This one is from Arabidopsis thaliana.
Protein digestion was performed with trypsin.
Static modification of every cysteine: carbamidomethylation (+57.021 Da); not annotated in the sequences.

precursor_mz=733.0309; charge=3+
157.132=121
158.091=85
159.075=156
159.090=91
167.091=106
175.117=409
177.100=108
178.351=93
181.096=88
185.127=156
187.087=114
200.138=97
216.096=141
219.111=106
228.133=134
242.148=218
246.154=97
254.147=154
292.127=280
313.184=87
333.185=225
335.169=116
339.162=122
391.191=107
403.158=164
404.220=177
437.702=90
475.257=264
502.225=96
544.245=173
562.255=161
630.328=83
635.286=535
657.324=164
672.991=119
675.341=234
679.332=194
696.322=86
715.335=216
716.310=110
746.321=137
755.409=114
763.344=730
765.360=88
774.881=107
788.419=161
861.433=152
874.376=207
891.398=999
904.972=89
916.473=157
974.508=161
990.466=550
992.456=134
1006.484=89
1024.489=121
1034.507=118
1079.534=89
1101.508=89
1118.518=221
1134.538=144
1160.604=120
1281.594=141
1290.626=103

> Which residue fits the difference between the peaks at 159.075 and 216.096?
The distance between the peaks is 57.021, which fits the residue mass of glycine (G), 57.021.

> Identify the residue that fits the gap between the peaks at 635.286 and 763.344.
Here the gap is 128.058, a match for glutamine (Q) with its residue mass of 128.059.

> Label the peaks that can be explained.
internal AL-CO (157.132), y1-NH3 (158.091), b2 (159.075), y1 (175.117), internal AL (185.127), internal QV-CO (200.138), b3 (216.096), internal QV (228.133), internal IQ (242.148), y2 (246.154), internal QY (292.127), internal QAL (313.184), y3 (333.185), internal YQV (391.191), y4 (404.220), y5 (475.257), b6-H2O (544.245), b6 (562.255), y6 (635.286), b7-H2O (657.324), b7 (675.341), y12-H2O 2+ (696.322), y7-NH3 (746.321), y7 (763.344), b8 (788.419), y8-NH3 (874.376), y8 (891.398), b9 (916.473), y9 (990.466), b10 (1079.534), y10-NH3 (1101.508), y10 (1118.518), y11 (1281.594)

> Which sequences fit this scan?
SAGFQALIQYQVQQCAASAR
Posterior probability: 0.99

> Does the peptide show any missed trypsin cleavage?
Zero missed sites.

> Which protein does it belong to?
Polypyrimidine tract-binding protein homolog 3 (At1g43190, Q6ICX4), residues 136 to 155 (shared; other genes: 4).

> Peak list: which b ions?
b2, b3, b6, b7, b8, b9 and b10.

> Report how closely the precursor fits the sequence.
Compared with the calculated m/z (733.0321), the error amounts to -1.7 ppm.